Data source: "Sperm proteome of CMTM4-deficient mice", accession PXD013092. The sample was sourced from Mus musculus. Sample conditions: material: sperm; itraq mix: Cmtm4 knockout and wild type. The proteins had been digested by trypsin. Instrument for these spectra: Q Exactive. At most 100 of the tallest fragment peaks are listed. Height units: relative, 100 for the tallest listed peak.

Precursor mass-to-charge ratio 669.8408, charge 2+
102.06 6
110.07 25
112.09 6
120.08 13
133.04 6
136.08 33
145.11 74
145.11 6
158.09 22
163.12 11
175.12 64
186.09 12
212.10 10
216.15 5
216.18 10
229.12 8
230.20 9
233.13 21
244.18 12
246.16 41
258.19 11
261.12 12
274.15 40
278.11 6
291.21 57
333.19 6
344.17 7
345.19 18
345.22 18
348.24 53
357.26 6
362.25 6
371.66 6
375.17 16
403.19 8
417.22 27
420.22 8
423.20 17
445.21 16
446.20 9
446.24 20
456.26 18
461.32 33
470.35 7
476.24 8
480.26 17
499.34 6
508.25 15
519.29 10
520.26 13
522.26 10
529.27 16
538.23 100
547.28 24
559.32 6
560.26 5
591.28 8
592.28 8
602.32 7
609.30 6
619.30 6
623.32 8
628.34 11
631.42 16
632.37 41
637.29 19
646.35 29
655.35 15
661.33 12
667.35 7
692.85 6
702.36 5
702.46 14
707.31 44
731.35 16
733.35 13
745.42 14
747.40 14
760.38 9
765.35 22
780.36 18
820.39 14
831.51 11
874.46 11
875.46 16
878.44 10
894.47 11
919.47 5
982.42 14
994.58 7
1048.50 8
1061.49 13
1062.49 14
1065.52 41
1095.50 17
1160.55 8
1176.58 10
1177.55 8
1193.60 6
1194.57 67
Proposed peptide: (+144.10)-EGNFDIVSGTR (near certain)
Formula: C54[13C]3H91N16[15N]O20
Calculated mass: 1337.6697 Da
Error: -2.0 ppm
Intensity explained: 32%
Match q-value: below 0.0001
From protein: Dolichol-phosphate mannosyltransferase subunit 1 (Dpm1, O70152)
Measured neutral mass: 1337.667 Da
Order taken from the database: G2-N3, G9-T10
Explained peaks:
immonium E: 102.06
immonium R-NH3: 112.09
immonium F: 120.08
tag ion: 145.11
y1-NH3: 158.09
y1: 175.12
a1: 246.16
b1: 274.15
y3: 333.19
y4-NH3: 403.19
a3: 417.22
y4: 420.22
b3: 445.21
y5: 519.29
b4: 592.28
y6: 632.37
precursor-NH3(2+): 661.33
b5: 707.31
y7: 747.40
b6: 820.39
y8: 894.47
b7: 919.47
y10-NH3: 1048.50
y10: 1065.52